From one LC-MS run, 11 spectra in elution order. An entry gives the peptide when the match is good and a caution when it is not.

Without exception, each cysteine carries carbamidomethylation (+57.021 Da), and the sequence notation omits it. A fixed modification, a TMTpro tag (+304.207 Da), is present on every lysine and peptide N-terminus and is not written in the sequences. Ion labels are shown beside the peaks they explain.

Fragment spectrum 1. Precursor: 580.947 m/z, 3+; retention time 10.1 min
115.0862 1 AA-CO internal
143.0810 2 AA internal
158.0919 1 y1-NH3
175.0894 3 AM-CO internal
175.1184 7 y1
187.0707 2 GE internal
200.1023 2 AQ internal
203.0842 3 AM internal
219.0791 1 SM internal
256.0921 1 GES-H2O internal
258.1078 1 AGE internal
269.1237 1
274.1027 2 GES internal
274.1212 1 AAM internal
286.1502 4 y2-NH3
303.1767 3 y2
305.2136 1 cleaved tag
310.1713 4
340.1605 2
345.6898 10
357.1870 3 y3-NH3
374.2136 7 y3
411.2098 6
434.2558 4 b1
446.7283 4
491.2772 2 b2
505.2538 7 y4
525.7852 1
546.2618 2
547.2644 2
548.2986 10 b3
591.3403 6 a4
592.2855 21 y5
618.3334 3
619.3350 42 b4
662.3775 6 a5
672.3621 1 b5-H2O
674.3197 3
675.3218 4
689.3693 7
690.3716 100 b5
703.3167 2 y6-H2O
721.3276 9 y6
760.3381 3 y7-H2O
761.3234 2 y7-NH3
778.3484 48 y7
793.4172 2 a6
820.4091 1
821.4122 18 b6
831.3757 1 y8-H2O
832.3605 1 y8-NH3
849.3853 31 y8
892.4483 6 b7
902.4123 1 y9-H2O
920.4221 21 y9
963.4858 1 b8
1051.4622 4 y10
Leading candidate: EGGAAMAAGESMAQR
Certainty: 99%
Mods: only the fixed ones
Formula: C63[13C]7H118N20[15N]2O25S2
Calculated monoisotopic mass: 1739.8255 Da
Share of listed intensity explained: 89%
Measured neutral mass: 1739.819 Da

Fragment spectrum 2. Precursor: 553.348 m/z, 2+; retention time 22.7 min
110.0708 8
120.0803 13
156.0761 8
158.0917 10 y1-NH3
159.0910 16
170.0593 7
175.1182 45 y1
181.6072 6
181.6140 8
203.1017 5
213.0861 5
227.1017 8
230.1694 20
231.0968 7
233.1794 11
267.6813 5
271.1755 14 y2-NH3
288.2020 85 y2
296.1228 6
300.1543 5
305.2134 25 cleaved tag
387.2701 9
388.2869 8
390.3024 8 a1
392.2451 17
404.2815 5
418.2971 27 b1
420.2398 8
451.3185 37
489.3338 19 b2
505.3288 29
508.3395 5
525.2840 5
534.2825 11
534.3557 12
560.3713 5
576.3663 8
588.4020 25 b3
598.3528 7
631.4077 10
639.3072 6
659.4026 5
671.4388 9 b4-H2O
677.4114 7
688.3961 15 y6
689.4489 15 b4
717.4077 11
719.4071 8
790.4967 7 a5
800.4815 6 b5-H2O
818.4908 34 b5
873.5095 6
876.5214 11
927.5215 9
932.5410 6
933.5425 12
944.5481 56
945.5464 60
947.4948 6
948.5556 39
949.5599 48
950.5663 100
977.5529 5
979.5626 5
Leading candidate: LAVTELR
Certainty: 80%
Competing matches: anything else 20%
Measured neutral mass: 1104.681 Da

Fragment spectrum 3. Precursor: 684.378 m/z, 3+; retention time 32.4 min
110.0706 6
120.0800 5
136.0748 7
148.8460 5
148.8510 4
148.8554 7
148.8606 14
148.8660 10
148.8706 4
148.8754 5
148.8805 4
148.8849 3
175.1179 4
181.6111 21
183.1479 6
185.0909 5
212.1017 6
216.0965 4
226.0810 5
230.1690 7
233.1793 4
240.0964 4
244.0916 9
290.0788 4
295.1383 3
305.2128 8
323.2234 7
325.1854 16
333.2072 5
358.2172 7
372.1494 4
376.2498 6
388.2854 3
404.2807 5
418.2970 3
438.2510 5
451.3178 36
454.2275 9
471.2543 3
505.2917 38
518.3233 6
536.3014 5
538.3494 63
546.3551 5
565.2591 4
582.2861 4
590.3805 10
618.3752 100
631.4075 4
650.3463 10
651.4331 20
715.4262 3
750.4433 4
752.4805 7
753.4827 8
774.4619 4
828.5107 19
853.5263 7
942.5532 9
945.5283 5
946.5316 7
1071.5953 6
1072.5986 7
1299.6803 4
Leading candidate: not identified
Measured neutral mass: 2050.112 Da
Some peaks fit a peptide that may have been co-isolated: AEIPLNEQTTLSK, charge 3, m/z 684.73; its peaks: y1 = 451.3178, b2 = 505.2917, y2 = 538.3494, b3 = 618.3752, y3 = 651.4331, b4 = 715.4262, y4 = 752.4805, b5 = 828.5107, y5 = 853.5263, b6 = 942.5532, b7 = 1071.5953

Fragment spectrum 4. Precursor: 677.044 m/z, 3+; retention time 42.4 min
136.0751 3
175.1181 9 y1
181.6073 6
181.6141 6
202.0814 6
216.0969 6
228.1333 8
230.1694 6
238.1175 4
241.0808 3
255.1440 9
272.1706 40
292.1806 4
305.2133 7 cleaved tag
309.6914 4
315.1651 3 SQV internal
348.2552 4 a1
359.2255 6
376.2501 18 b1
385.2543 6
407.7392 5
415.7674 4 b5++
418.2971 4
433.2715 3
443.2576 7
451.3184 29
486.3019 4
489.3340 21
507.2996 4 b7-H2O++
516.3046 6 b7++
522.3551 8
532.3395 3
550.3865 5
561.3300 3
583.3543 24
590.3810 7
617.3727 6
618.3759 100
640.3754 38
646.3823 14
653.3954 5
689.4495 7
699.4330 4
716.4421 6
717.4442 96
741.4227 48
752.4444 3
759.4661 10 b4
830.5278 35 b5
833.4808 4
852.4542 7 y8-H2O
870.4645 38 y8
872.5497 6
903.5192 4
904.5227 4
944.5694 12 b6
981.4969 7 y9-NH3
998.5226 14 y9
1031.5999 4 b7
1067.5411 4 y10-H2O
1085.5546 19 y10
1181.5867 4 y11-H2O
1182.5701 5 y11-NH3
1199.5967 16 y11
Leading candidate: ANLRANSQVEALPDAR
Certainty: 40%
Competing matches: anything else 60%
Measured neutral mass: 2028.110 Da

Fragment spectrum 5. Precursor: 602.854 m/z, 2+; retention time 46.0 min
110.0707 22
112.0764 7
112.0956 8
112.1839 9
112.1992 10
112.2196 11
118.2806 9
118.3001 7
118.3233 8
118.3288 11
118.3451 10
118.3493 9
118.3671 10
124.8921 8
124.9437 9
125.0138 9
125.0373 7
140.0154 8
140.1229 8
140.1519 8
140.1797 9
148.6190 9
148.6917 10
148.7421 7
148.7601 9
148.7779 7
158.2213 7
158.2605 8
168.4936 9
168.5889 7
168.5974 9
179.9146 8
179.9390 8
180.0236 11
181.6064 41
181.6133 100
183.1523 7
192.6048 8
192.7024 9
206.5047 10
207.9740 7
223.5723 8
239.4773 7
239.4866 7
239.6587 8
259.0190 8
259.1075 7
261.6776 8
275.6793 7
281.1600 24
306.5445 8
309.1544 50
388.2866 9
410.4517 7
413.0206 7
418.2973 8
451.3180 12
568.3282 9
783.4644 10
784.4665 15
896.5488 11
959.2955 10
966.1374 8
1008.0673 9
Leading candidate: unidentified
Measured neutral mass: 1203.693 Da

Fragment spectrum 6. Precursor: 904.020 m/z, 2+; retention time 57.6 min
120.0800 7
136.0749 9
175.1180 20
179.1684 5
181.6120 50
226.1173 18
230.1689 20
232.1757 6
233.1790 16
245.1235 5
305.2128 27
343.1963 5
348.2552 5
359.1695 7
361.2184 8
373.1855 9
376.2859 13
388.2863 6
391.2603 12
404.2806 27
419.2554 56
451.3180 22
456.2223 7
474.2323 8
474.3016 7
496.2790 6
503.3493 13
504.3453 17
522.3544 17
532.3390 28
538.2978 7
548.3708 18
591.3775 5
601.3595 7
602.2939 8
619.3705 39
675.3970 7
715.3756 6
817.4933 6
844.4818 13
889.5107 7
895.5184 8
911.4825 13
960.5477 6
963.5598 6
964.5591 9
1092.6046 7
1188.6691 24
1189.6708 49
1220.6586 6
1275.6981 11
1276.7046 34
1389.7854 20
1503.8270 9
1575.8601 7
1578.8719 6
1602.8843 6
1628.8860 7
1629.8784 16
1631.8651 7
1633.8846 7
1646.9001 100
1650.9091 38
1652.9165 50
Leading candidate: not identified
Measured neutral mass: 1806.025 Da

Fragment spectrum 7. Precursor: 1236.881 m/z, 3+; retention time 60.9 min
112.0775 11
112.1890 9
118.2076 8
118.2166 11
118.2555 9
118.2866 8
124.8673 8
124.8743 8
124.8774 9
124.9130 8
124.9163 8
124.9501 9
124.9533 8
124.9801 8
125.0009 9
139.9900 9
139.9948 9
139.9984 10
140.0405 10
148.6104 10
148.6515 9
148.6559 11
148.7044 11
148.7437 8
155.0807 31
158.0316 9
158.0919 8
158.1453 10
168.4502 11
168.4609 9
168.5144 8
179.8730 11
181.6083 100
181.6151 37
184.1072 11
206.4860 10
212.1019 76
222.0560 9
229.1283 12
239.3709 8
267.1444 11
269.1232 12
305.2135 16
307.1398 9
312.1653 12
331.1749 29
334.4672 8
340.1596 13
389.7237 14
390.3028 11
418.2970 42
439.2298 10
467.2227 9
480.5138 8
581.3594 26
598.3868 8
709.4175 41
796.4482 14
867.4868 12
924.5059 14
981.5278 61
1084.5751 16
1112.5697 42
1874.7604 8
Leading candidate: unidentified
Measured neutral mass: 3707.621 Da

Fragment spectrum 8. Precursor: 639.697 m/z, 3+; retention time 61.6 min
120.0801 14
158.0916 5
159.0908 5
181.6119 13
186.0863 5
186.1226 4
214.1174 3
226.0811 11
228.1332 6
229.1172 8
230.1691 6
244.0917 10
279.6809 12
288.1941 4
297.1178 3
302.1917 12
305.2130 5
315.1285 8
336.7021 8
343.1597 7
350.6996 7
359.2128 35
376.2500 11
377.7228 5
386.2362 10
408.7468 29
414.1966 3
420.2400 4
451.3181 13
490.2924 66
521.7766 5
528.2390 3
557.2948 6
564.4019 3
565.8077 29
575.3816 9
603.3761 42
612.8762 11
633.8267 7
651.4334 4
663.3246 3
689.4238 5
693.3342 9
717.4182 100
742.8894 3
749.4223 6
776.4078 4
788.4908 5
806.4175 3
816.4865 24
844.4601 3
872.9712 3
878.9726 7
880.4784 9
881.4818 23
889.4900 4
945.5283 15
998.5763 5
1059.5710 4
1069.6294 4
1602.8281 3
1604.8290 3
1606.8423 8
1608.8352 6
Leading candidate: no confident match
Measured neutral mass: 1916.069 Da

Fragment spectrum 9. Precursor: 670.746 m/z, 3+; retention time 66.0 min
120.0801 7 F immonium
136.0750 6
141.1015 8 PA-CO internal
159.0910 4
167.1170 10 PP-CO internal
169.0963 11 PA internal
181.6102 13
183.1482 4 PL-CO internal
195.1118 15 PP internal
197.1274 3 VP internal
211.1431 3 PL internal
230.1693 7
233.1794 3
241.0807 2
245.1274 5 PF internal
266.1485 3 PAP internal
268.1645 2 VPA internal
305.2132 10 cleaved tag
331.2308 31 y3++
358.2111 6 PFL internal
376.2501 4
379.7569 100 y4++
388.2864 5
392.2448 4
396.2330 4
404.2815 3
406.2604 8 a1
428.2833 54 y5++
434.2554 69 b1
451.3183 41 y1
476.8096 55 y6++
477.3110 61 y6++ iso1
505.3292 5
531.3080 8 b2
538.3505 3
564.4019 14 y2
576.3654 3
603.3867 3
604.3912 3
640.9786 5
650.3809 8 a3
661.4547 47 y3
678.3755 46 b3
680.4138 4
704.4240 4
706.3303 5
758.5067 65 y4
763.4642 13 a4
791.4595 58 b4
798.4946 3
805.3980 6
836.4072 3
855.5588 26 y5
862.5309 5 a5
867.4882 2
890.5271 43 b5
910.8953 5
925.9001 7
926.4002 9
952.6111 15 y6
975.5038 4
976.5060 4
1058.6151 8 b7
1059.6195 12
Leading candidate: EPFLVPAPPPPLK
Certainty: 99%
Mods: only the fixed ones
Formula: C86[13C]14H158N16[15N]4O22
Calculated monoisotopic mass: 2009.2211 Da
Share of listed intensity explained: 86%
Measured neutral mass: 2009.216 Da

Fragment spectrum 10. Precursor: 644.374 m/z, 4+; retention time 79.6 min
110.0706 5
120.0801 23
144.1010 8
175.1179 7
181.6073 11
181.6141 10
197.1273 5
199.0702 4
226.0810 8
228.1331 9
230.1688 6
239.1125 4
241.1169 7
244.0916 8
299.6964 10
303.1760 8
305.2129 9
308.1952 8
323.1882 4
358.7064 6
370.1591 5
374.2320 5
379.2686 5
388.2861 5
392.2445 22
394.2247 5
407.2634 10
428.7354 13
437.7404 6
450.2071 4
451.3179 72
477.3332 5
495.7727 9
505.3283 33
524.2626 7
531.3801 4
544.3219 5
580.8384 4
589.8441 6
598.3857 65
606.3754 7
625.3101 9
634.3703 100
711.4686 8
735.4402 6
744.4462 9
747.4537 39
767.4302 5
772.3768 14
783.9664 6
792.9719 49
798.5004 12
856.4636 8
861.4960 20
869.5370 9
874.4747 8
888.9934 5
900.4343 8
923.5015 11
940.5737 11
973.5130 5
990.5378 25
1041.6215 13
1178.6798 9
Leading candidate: unassigned
Measured neutral mass: 2573.467 Da

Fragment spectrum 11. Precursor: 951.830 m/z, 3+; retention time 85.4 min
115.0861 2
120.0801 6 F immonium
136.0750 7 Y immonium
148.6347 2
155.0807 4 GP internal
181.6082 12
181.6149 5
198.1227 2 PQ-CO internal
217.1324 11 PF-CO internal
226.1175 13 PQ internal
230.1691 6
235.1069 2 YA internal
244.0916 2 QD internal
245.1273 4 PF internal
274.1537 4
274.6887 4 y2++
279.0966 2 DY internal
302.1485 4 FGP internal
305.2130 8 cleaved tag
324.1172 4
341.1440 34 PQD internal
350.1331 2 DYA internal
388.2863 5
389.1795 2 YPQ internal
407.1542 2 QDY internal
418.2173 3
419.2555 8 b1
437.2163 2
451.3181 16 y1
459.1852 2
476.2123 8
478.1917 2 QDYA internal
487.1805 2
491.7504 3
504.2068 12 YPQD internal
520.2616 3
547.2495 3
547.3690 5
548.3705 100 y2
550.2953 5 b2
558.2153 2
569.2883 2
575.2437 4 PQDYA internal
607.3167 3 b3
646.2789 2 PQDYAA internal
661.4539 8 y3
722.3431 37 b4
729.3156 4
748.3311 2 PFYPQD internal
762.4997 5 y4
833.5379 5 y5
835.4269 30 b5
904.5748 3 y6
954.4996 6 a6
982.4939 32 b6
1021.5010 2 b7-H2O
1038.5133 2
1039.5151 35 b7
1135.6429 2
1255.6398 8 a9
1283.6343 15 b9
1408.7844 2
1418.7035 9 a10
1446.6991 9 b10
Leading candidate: NMGDLFGPFYPQDYAATLPK
Certainty: 99%
Mods: only the fixed ones
Formula: C121[13C]14H199N25[15N]4O36S
Calculated monoisotopic mass: 2852.4704 Da
Share of listed intensity explained: 85%
Measured neutral mass: 2852.468 Da

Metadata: The analysed material came from Homo sapiens. Recorded for this sample: material: Merkel cell carcinoma cells. Peptides were produced with trypsin as the protease. Which instrument and fragmentation? Orbitrap Eclipse and HCD.